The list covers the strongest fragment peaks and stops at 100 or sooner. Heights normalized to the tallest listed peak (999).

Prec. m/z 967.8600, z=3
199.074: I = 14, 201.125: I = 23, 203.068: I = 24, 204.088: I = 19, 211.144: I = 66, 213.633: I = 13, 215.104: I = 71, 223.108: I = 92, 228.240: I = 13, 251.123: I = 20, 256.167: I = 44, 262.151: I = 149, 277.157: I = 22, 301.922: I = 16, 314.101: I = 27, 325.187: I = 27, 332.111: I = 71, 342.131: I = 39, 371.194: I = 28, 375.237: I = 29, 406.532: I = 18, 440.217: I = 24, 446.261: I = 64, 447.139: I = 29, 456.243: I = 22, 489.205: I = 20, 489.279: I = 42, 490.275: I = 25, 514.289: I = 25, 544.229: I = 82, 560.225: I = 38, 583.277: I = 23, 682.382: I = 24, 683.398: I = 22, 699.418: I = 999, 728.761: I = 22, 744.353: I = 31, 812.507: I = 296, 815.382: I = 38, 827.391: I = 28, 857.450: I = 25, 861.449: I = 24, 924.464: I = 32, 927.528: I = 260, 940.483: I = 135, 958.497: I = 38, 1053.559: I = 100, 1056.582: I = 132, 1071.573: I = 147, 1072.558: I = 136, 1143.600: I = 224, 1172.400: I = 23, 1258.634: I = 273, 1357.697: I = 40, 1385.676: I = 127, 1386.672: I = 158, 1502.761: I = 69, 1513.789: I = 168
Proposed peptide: ELIPEYLNFIRGVVDSEDLPLNISR (90%)
Calculated mass: 2900.5284 Da; Precursor mass error: +10.3 ppm; Explained intensity: 64%; Bonds covered: 11 of 24; Precursor neutral mass: 2900.558 Da
Marked peaks: 201.125: int. IS; 203.068: int. DS; 211.144: int. IP; 215.104: int. VD; 256.167: int. GVV; 262.151: y2; 277.157: int. YL; 314.101: int. DSE-H2O; 325.187: int. PLN; 332.111: int. DSE; 371.194: int. GVVD; 375.237: y3; 447.139: int. DSED; 489.279: y4; 682.382: y6-NH3; 699.418: y6; 812.507: y7; 927.528: y8; 1056.582: y9; 1143.600: y10; 1258.634: y11; 1357.697: y12; 1513.789: y14

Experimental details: The material is from Homo sapiens. Recorded for this sample: material: colon mucosa biopsy (sigmoid); clinical group: ulcerative colitis (non-inflamed tissue); method: nanoLC C18, Q Exactive Plus, positive DDA, label-free. How were the ions fragmented? By HCD.